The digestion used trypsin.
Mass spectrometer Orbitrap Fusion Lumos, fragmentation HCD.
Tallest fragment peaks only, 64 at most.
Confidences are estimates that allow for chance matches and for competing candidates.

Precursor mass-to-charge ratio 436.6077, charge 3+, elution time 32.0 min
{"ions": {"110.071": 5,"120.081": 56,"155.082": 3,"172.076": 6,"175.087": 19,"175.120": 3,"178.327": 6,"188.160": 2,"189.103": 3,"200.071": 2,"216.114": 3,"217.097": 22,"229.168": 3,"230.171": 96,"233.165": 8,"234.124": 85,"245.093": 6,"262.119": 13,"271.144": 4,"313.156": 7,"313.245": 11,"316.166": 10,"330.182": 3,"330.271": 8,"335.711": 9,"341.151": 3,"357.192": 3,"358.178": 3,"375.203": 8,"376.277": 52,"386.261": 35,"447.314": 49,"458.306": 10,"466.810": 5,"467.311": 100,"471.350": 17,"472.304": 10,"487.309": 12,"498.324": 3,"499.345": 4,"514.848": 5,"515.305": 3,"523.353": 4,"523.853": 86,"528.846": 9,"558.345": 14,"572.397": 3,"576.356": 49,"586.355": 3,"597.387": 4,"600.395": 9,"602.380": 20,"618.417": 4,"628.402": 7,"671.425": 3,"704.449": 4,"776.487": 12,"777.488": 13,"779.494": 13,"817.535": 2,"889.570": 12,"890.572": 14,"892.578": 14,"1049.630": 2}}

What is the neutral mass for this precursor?
From (m/z − 1.00728) × 3 we get 1306.801 Da.

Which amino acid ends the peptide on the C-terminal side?
K, lysine.

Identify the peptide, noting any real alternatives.
NFLK(+229.16)EAK(+229.16)
Match confidence: 99%

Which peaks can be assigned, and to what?
376.277 [y1], 447.314 [y2], 576.356 [y3], 467.311 [y4 2+], 523.853 [y5 2+], 597.387 [y6 2+], 262.119 [b2], 375.203 [b3], 558.345 [y3-H2O], 458.306 [y4-H2O 2+], 514.848 [y5-H2O 2+], 245.093 [b2-NH3], 357.192 [b3-H2O], 358.178 [b3-NH3], 234.124 [a2], 471.350 [LK(+229.16) internal], 487.309 [K(+229.16)E internal], 600.395 [LK(+229.16)E internal], 618.417 [FLK(+229.16) internal], 671.425 [LK(+229.16)EA internal], 120.081 [imm. F], 230.171 [whole tag]

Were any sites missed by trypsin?
After K4; 1 in total.

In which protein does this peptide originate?
Clathrin heavy chain 2 (CLTCL1, P53675), residues 761 to 767; number of other genes with the same peptide: 1.

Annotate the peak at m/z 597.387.
Assignment for m/z 597.387: y6 2+, i.e. the last 6 residues (FLKEAK), charge 2+.

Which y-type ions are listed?
y1, y2, y3, y4, y5 and y6.